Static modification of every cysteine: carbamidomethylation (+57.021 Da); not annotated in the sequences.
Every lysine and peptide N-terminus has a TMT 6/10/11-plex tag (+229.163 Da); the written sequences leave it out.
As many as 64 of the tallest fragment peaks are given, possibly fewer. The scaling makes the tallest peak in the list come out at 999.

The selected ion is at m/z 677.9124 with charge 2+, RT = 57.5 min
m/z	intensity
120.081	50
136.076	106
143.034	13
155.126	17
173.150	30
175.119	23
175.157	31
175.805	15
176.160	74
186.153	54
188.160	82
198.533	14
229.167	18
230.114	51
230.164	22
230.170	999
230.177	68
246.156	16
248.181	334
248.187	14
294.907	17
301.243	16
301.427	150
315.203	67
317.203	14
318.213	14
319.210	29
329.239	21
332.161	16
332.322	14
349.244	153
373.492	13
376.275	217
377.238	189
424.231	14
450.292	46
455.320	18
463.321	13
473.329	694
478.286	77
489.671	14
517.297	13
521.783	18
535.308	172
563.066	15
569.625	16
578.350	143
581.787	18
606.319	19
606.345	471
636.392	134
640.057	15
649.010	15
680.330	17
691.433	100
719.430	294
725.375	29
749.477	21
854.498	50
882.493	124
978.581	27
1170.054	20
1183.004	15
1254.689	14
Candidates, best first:
#1 FTGALYPK: confident
Mass error: +3.0 ppm
Bonds covered: 7 of 7
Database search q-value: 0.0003
Protein's organism: Mus musculus
Ions assigned:
  120.081 Imm-F
  136.076 Imm-Y
  230.114 int. TGA
  230.170 intact tag
  349.244 a1
  376.275 y1
  377.238 b1
  450.292 a2
  455.320 y2-H2O
  473.329 y2
  478.286 b2
  517.297 b3-H2O
  535.308 b3
  578.350 a4
  606.345 b4
  636.392 y3
  691.433 a5
  719.430 b5
  749.477 y4
  854.498 a6
  882.493 b6
  978.581 y7

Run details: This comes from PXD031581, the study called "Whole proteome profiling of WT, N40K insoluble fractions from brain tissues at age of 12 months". Species: Mus musculus. Sample details: run type: fraction series; material: hippocampus; time: 12 months of age; extract: RIPA-insoluble fraction (8 M urea, 2% SDS); tmt mix: wild type and N40K transgenic; fraction: 34. Proteins were subjected to digestion with trypsin. The spectra come from Q Exactive HF, and fragmentation was by HCD.